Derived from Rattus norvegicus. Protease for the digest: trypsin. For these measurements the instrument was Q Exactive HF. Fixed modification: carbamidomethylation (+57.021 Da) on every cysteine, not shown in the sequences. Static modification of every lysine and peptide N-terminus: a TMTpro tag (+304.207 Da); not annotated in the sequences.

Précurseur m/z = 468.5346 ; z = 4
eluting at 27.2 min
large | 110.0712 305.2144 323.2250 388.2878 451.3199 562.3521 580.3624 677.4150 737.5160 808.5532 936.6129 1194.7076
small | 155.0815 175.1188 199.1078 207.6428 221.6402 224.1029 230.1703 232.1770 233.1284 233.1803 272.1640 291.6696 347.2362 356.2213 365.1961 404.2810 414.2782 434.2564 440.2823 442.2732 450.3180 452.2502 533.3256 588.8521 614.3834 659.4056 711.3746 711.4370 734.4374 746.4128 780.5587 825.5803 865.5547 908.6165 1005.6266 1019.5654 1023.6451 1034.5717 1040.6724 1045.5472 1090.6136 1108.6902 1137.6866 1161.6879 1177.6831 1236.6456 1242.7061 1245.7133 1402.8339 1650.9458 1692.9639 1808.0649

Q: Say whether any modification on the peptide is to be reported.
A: No, none.

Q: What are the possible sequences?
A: KAQSNGPEK (confidence 0.99)

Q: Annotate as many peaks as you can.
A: int. GP at 155.0815, whole tag at 305.2144, y1 at 451.3199, y2-H2O at 562.3521, y2 at 580.3624, b6-H2O++ at 588.8521, y3-H2O at 659.4056, y3 at 677.4150, y4 at 734.4374, b1 at 737.5160, a2 at 780.5587, b2 at 808.5532, a3 at 908.6165, b3 at 936.6129, b4-H2O at 1005.6266, b4 at 1023.6451, b5 at 1137.6866, b6-NH3 at 1177.6831, b6 at 1194.7076

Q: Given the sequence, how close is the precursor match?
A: The error is -0.1 ppm relative to the theoretical m/z of 468.5346.

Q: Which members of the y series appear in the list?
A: y1, y2, y3 and y4.